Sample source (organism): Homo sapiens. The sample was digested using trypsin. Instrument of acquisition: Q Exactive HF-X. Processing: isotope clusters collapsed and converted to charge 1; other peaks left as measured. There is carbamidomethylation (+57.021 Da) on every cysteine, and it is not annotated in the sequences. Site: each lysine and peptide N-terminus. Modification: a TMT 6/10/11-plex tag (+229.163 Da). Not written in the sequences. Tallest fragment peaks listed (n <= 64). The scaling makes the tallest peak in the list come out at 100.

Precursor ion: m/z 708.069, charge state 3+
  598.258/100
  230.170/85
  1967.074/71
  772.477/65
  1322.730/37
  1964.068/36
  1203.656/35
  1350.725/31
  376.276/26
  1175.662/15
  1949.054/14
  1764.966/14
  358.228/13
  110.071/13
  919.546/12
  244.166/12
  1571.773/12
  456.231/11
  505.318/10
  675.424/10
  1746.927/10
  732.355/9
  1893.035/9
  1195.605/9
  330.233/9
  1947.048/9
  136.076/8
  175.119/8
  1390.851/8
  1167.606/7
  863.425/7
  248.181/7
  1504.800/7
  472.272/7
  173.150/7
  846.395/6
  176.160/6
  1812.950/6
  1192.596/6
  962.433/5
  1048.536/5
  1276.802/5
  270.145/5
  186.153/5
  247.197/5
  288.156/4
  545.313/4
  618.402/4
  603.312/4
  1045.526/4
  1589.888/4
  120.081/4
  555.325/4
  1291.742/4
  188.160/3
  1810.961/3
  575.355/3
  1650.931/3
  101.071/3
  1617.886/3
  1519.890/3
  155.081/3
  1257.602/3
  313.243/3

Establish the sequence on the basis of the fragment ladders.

The 3+ precursor at m/z 708.069 corresponds to a neutral mass of 2121.185 Da.

With water plus a proton (19.018) as the starting point, the y ladder from the C-terminus reads:
y1 376.276: +357.258 = K(+229.16)
y2 505.318: +129.042 = E
y3 618.402: +113.084 = L/I
y4 675.424: +57.022 = G
y5 772.477: +97.053 = P
y6 919.546: +147.069 = F
y7 1276.802: +357.256 = K(+229.16)
y8 1390.851: +114.049 = N
y9 1519.890: +129.039 = E
y10 1650.931: +131.041 = M
y11 1764.966: +114.035 = N
Delta (MH+ - last y): 357.23 = Q with the terminal +229.16

Start at 1.007 (a proton) and follow the b series from the N-terminus:
b1 358.228: +357.221 = Q with the terminal +229.16
b2 472.272: +114.044 = N
b3 603.312: +131.040 = M
b4 732.355: +129.043 = E
b5 846.395: +114.040 = N
b6 1203.656: +357.261 = K(+229.16)
b7 1350.725: +147.069 = F
b9 1504.800: +154.075 = possibly G + P
b10 1617.886: +113.086 = L/I
b11 1746.927: +129.041 = E
The last b ion falls 357.25 short of MH+ minus water, which corresponds to K(+229.16)

With a calculated mass of 2121.186 Da, QNMENKFPGLEK is the matched peptide. Telling L from I takes more than these masses.

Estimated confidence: very strong, 99%
Assignments: 376.276 is y1, 505.318 is y2, 618.402 is y3, 675.424 is y4, 772.477 is y5, 919.546 is y6, 1276.802 is y7, 1390.851 is y8, 1519.890 is y9, 1650.931 is y10, 1764.966 is y11, 358.228 is b1, 472.272 is b2, 603.312 is b3, 732.355 is b4, 846.395 is b5, 1203.656 is b6, 1350.725 is b7, 1504.800 is b9, 1617.886 is b10, 1746.927 is b11, 330.233 is a1, 1175.662 is a6, 1322.730 is a7, 1589.888 is a10, 101.071 is immonium Q, 120.081 is immonium F, 230.170 is whole tag